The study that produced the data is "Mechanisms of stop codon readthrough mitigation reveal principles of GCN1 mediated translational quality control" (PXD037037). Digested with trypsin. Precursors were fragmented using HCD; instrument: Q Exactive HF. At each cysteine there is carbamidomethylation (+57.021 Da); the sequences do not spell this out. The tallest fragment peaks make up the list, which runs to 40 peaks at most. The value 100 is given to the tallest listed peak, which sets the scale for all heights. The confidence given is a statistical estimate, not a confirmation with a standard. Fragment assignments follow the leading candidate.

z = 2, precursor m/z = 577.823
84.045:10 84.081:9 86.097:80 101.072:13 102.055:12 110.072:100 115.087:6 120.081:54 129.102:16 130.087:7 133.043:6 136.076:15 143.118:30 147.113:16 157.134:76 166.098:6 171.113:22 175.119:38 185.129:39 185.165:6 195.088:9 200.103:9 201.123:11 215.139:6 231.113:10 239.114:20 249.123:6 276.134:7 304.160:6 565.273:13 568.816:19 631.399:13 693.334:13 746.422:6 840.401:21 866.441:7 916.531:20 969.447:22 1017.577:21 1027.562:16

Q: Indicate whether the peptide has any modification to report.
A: No, nothing to report.

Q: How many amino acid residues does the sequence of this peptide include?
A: Number of residues: 10.

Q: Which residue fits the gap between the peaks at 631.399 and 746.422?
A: The match is aspartate (D): gap 115.023, residue mass 115.027.

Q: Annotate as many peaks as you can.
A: y1 +R = 175.119, y5 = 631.399, y6 +D = 746.422, y8 +GI = 916.531, y9 +T = 1017.577, b2 +HT = 239.114, prec-H2O^2 = 568.816, L/I immonium = 86.097, H immonium = 110.072

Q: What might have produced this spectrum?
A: HTGIDMVIIR [very high]
Probable co-eluting peptide: ALEFQNFER, charge 2, m/z 577.29; its peaks: b2 = 185.129, y2 = 304.160, y4 = 565.273, y5 = 693.334, y6 = 840.401, y7 = 969.447